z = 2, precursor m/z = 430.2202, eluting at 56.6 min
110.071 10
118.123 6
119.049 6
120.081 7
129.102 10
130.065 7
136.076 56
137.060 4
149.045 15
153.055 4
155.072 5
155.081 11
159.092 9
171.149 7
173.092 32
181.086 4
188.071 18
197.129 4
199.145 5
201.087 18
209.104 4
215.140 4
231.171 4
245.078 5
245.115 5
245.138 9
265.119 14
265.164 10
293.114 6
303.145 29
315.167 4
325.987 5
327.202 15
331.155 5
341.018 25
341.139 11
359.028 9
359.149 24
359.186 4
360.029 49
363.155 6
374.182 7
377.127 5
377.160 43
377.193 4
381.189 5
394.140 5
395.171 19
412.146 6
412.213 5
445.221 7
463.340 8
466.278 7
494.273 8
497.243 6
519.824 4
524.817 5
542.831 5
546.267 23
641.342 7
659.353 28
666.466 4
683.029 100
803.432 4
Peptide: AELTAAHF (firm, 99%)
Calculated mass: 858.4236 Da
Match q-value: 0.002
Taxon: Homo sapiens
Precursor neutral mass: 858.426 Da
Order not shown by the fragments: A1-E2, H7-F8
Marked peaks:
110.071 10 Imm-H
118.123 6 ?
119.049 6 ?
120.081 7 Imm-F
129.102 10 ?
130.065 7 ?
136.076 56 ?
137.060 4 ?
149.045 15 ?
153.055 4 ?
155.072 5 ?
155.081 11 ?
159.092 9 ?
171.149 7 ?
173.092 32 a(2)
181.086 4 ?
188.071 18 ?
197.129 4 ?
199.145 5 ?
201.087 18 b(2)
209.104 4 ?
215.140 4 ?
231.171 4 ?
245.078 5 ?
245.115 5 ?
245.138 9 ?
265.119 14 ?
265.164 10 ?
293.114 6 ?
303.145 29 y(2)
315.167 4 ?
325.987 5 ?
327.202 15 ?
331.155 5 ?
341.018 25 ?
341.139 11 ?
359.028 9 ?
359.149 24 ?
359.186 4 ?
360.029 49 ?
363.155 6 ?
374.182 7 y(3)
377.127 5 ?
377.160 43 ?
377.193 4 ?
381.189 5 internal TAAH
394.140 5 ?
395.171 19 ?
412.146 6 ?
412.213 5 ?
445.221 7 y(4)
463.340 8 ?
466.278 7 ?
494.273 8 ?
497.243 6 ?
519.824 4 ?
524.817 5 ?
542.831 5 ?
546.267 23 y(5)
641.342 7 y(6)-H2O
659.353 28 y(6)
666.466 4 ?
683.029 100 ?
803.432 4 ?

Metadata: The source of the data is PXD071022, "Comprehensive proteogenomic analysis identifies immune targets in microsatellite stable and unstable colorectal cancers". Species sampled: Homo sapiens. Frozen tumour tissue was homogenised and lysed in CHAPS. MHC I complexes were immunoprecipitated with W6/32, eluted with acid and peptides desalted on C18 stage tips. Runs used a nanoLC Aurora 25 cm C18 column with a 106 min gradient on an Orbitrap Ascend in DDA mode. No digest: the peptides were measured without adding a protease. Which instrument? Orbitrap Ascend.